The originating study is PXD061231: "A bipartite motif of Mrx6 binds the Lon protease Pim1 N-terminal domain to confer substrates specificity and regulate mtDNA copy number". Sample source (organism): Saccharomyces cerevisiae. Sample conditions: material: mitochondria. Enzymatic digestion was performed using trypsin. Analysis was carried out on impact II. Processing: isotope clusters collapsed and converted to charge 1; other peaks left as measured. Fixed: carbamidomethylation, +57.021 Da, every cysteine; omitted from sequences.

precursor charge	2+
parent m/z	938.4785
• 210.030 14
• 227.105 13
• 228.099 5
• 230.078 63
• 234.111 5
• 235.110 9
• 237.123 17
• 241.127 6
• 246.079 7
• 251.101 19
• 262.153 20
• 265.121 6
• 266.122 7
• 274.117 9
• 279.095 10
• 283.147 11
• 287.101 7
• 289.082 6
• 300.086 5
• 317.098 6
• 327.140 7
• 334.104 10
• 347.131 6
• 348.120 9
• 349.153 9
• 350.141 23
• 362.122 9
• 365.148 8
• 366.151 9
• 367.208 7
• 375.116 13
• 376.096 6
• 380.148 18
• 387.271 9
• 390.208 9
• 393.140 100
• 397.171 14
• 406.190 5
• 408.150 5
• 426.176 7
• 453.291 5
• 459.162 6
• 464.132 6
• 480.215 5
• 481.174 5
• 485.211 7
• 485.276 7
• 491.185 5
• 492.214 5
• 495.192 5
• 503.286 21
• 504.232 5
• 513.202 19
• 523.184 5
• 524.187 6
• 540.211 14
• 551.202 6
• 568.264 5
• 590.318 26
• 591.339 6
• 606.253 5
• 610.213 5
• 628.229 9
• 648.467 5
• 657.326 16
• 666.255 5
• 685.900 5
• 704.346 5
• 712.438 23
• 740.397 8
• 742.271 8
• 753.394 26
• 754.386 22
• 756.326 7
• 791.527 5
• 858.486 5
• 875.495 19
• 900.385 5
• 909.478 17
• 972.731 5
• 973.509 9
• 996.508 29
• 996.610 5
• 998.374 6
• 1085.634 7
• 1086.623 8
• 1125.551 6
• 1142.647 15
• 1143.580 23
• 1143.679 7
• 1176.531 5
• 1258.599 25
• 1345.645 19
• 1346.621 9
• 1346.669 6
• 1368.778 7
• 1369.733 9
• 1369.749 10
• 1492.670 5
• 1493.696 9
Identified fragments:
712.438 y6
875.495 y7
380.148 b3
237.123 a2
1142.647 y10
387.271 y3
740.397 y13-NH3²⁺
1085.634 y9
1368.778 y12
485.276 y4-NH3
265.121 b2
491.185 b4-NH3
858.486 y7-NH3
Peptide matches:
- YTDQPEGPIYPLDVLR [90%]
Modifications: none | Precursor error: +0.5 ppm | Explained intensity: 13% | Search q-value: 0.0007 | Protein match: Arginine--tRNA ligase, mitochondrial (MSR1, P38714) | Position in protein: 59-74 | Taxon: Saccharomyces cerevisiae | Stretches of unproven order: Y1-T2, P5-E6, P8-I9, P11-D13, V14-R16